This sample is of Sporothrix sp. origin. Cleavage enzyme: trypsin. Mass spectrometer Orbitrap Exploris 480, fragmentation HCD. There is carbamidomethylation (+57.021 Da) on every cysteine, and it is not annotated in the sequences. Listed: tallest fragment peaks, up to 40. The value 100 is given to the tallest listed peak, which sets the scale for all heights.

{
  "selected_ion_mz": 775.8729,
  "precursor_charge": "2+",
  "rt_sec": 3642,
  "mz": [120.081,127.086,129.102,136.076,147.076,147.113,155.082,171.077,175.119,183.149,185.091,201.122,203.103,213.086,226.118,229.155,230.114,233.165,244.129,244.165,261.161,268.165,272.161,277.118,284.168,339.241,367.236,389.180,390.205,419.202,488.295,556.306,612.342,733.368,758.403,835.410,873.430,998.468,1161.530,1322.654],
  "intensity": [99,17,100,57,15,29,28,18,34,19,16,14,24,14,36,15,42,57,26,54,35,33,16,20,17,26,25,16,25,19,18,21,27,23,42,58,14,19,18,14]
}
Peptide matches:
1. IFEYYPQYYHK, high, 99%
Mods: none
Calculated mass: 1549.7242 Da
Intensity explained: 44%
Bonds covered: 6 of 10
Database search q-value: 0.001
Observed mass: 1549.731 Da
Peak labels:
120.081,immonium F
129.102,y1-H2O
136.076,immonium Y
147.113,y1
233.165,a2
261.161,b2
284.168,y2
389.180,int(YPQ)
390.205,b3
835.410,y6
998.468,y7
1161.530,y8